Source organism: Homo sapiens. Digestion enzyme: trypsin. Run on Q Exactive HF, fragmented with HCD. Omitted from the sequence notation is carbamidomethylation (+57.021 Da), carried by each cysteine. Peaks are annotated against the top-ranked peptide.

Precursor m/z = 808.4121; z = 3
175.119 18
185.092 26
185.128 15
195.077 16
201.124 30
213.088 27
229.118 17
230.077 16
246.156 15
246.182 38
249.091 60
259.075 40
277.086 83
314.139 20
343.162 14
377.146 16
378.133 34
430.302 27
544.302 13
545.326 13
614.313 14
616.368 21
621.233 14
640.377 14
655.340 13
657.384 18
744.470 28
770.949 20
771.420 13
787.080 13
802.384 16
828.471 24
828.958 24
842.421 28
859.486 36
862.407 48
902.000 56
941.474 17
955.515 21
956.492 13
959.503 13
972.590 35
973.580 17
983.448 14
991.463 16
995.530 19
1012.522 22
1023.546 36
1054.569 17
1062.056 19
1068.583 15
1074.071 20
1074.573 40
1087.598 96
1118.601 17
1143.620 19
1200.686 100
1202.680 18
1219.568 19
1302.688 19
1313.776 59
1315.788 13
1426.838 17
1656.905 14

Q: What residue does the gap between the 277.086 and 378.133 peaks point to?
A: Peak-to-peak difference 101.047; matches threonine (T), residue mass 101.048.

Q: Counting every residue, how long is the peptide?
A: Residues: 21.

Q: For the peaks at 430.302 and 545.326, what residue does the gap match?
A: Observed 115.024, residue mass 115.027, matched to aspartate (D).

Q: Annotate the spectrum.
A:
246.182,y2 +VK
430.302,y4 +AI
545.326,y5 +D
616.368,y6 +A
744.470,y7 +K
859.486,y8 +D
972.590,y9 +I
1087.598,y10 +D
544.302,y10(2+)
1200.686,y11 +L
1313.776,y12 +L
657.384,y12(2+)
1426.838,y13 +L
770.949,y14(2+) +N
828.471,y15(2+) +D
902.000,y16(2+) +F
1023.546,y18(2+) +GW
1074.071,y19(2+) +T
277.086,b2 +M[Oxidation]E
378.133,b3 +T
621.233,b5 +GW
213.088,b2-CH4SO
259.075,b2-H2O
249.091,a2
787.080,p-CH4SO(3+)
185.128,internal-AI
201.124,internal-LD-CO
229.118,internal-LD
230.077,internal-DN
343.162,internal-DNL
377.146,internal-FDN
1074.573,y19(2+) 13C

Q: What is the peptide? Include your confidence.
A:
1. M[Oxidation]ETGWFDNLLLDIDKADAIVK | 99%

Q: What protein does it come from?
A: Serrate RNA effector molecule homolog (SRRT, Q9BXP5), residues 228 to 248.

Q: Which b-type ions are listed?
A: b2, b3 and b5.

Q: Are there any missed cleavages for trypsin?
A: 1 skipped, after K15.

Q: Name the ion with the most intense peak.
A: Assignment for m/z 1200.686: y11, i.e. the last 11 residues (LDIDKADAIVK), charge 1+.